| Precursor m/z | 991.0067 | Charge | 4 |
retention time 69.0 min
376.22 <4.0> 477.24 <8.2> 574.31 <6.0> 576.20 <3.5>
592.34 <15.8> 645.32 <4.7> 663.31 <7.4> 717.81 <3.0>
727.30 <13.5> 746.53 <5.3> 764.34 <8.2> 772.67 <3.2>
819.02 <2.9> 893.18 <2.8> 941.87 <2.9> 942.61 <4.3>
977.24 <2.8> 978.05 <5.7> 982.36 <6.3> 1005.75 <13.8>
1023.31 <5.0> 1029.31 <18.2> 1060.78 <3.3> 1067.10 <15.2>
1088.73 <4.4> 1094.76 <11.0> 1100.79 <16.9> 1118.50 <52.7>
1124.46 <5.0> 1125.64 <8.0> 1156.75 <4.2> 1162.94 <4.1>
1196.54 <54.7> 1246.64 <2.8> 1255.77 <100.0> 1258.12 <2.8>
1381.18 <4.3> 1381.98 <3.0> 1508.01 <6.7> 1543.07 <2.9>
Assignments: 592.34 (y3), 1005.75 (b16(2+)), 764.34 (y5), 477.24 (y2), 663.31 (y4), 574.31 (y3-H2O), 1162.94 (y21(2+)), 376.22 (y1)
Peptide candidates:
1) [+229.1629]-QYPANQGQEVEYFVAGTHPYPPGPGVALTADTK[+229.1629] - 0.90
Chemical formula: C175[13C]8H272N42[15N]2O54 | Theoretical neutral mass: 3960.0100 Da | Mass error: -3.1 ppm | Share of listed intensity explained: 15% | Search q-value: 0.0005 | Protein match: Pleiotropic regulator 1 (PLRG1, O43660) | Taxon: Homo sapiens | Order not shown by the fragments: Q1-Y12, F13-G16, T17-L28

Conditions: The biological material was derived from Homo sapiens. Biotin-labelled nuclear lysates enriched on streptavidin beads, on-bead LysC/trypsin digestion, TMT labelling, pooling, basic reversed-phase fractionation into 24 fractions; nanoLC on Accucore C18, Orbitrap Fusion with SPS-MS3 TMT quantification. Experimental condition: material: nuclear lysate; extract: streptavidin enrichment of biotin-tagged chromatin proteins. Proteins were cut into peptides with trypsin. Instrument and fragmentation method: LTQ Orbitrap, CID. Fragment m/z values are accurate only to about 0.5.